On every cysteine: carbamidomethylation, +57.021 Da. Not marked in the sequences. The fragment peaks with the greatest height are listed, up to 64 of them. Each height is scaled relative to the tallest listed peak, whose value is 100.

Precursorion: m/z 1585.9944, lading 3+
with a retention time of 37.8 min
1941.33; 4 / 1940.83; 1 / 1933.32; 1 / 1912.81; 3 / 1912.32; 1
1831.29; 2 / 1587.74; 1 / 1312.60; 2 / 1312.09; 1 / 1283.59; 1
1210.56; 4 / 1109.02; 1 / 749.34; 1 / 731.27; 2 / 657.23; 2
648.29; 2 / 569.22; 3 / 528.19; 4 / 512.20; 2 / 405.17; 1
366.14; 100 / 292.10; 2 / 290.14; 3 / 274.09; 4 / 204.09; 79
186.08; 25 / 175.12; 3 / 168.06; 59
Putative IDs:
1. SLGSGGSVSQLFSNFTGSVDDR carrying about 2538 Da of N-glycan of unsettled composition, taking the precursor as the M+1 isotope peak (90%)
Measured neutral mass: 4754.961 Da
Fragment assignments: 175.12 y1, 290.14 y2, 405.17 y3, 648.29 y6, 749.34 y7, 168.06 oxonium HexNAc-2H2O, 186.08 oxonium HexNAc-H2O, 204.09 oxonium HexNAc, 274.09 oxonium NeuAc-H2O, 292.10 oxonium NeuAc, 366.14 oxonium HexHexNAc, 512.20 oxonium HexHexNAcFuc, 528.19 oxonium Hex2HexNAc, 657.23 oxonium HexHexNAcNeuAc, 1109.02 Y0(2+), 1210.56 Y1(2+), 1283.59 Y1+Fuc(2+), 1312.09 Y2(2+), 1312.60 Y2(2+)+i

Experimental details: Peptides were produced with trypsin as the protease. Fragmentation was done with HCD.